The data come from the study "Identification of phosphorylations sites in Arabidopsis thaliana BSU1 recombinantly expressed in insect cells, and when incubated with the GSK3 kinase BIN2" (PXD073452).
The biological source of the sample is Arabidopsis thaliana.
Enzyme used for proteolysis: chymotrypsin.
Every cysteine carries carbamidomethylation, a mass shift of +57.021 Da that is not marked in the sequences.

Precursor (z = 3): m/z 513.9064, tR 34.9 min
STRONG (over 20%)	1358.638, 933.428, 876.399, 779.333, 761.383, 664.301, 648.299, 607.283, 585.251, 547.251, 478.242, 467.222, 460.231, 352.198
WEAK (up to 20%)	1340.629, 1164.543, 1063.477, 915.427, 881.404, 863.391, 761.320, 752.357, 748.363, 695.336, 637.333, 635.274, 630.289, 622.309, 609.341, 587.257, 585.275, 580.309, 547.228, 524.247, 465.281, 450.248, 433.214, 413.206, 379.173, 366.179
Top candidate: GHPSVEGDITHIDY
P(correct): 99%
Theoretical neutral mass: 1538.7001 Da; Error: -1.8 ppm; Backbone bonds with an ion: 9 of 13; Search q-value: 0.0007; Neutral mass: 1538.697 Da; Residues the ladder does not order: G1-S4, H11-I12
Explained peaks: y(5) = 648.299, b(8) = 779.333, b(5)-H2O = 460.231, b(5) = 478.242, b(13) = 1358.638, y(8) = 933.428, y(6) = 761.383, b(6) = 607.283, y(7) = 876.399, internal-ITH = 352.198, y(4) = 547.251, y(8)^2+ = 467.222, internal-PSVEGD = 585.251, b(7) = 664.301, b(4) = 379.173, internal-ITHI = 465.281, b(13)-H2O = 1340.629, a(5) = 450.248, b(8)-H2O = 761.320, b(12)^2+ = 622.309, y(5)-H2O = 630.289, y(8)-H2O = 915.427, internal-HID = 366.179, internal-PSVE = 413.206